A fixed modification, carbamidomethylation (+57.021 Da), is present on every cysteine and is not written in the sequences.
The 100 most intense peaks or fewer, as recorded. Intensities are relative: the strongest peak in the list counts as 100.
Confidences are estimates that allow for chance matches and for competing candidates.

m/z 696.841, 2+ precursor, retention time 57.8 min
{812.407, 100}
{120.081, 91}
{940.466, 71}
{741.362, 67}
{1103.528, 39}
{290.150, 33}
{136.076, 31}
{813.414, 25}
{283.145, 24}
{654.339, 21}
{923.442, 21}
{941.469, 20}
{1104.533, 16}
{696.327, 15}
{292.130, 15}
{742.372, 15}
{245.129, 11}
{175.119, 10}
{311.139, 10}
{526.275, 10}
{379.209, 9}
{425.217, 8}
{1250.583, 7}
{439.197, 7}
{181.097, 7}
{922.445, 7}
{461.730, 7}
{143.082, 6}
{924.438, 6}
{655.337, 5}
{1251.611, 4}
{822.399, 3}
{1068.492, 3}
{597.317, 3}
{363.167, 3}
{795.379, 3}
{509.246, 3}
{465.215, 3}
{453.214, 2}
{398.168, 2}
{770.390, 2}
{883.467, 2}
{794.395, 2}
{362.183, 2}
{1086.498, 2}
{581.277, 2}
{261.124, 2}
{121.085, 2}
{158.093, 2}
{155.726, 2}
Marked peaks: y1 = 175.119 | y3 = 379.209 | y4 = 526.275 | y5 = 597.317 | y6 = 654.339 | y7 = 741.362 | y8 = 812.407 | y9 = 940.466 | y10 = 1103.528 | b2 = 143.082 | b3 = 290.150 | b4 = 453.214 | b5 = 581.277 | y1-NH3 = 158.093 | y3-NH3 = 362.183 | y4-NH3 = 509.246 | y8-H2O = 794.395 | y8-NH3 = 795.379 | y9-H2O = 922.445 | y9-NH3 = 923.442 | y9-H2O 2+ = 461.730 | y10-NH3 = 1086.498 | a4 = 425.217 | int FY-CO = 283.145 | int YQ = 292.130 | int FY = 311.139 | int YQA = 363.167 | int FYQ = 439.197 | imm F = 120.081 | imm Y = 136.076 | imm F isotope = 121.085 | y6 isotope = 655.337 | y7 isotope = 742.372 | y8 isotope = 813.414 | y9-NH3 isotope = 924.438 | y9 isotope = 941.469 | y10 isotope = 1104.533
Candidate: AAFYQASGAFGFR
Certainty: 99%
Mods: none | Chemical formula: C66H89N17O17 | Explained intensity: 92% | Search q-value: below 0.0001 | Source protein: Cyclic beta 1-2 glucan synthetase (BruAb1_0108, Q57FR0) | Position in protein: 2407-2419 | Taxon: Brucella abortus

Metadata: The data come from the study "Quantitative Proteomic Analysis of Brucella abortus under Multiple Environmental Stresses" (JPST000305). Taxon: Brucella abortus. The sample: strain: 104-M; material: cells. Protease: trypsin. The experiment used Q Exactive as its mass spectrometer.